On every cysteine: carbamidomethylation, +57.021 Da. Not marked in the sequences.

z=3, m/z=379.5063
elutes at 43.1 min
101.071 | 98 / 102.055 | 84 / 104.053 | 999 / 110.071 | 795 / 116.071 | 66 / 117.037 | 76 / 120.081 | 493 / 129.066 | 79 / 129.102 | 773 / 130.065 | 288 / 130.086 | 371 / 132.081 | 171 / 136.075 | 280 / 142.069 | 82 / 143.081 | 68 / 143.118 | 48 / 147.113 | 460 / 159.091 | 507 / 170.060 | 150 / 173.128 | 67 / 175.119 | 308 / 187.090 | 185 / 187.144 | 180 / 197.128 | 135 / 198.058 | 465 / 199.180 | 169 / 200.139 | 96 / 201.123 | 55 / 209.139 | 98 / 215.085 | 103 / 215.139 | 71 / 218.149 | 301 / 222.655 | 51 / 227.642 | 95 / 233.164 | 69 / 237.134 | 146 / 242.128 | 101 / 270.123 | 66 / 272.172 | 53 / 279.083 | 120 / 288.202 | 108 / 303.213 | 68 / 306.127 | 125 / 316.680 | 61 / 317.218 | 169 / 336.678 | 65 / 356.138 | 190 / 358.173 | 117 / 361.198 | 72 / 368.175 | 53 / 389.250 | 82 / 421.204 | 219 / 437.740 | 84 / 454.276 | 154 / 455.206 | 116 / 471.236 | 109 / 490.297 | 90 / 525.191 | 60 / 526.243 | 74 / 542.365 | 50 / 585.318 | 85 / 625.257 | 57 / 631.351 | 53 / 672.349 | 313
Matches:
1) M[+15.9949]MWSMHVAK: 60%
2) MM[+15.9949]WSMHVAK: 35%
Same sequence; the site is what is uncertain.
Protein: Nebulin (NEB, P20929) | Protein's organism: Homo sapiens
Matched peaks under the best match: {"104.053": "M immonium", "110.071": "H immonium", "129.102": "y1-H2O", "130.086": "y1-NH3", "147.113": "y1", "159.091": "W immonium", "200.139": "y2-H2O", "201.123": "y2-NH3", "209.139": "internal HV-CO", "215.085": "b2-CH4SO", "218.149": "y2", "227.642": "y4^2+", "237.134": "internal HV", "279.083": "b2", "317.218": "y3", "336.678": "y6^2+", "356.138": "internal SMH", "358.173": "parent-CH4SO^3+", "368.175": "internal MHV", "421.204": "y7-NH3^2+", "454.276": "y4", "455.206": "internal SMHV", "585.318": "y5", "672.349": "y6"}

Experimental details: The sample was prepared from Homo sapiens. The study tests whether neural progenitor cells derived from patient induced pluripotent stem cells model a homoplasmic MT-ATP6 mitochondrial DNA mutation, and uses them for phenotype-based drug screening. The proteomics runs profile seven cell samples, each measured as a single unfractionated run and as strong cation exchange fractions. Recorded for this sample: method: strong cation exchange fractionation; extract: strong cation exchange peptide fraction; fraction: SCX fraction X. Proteins were proteolysed with trypsin. Peptide fragmentation: HCD.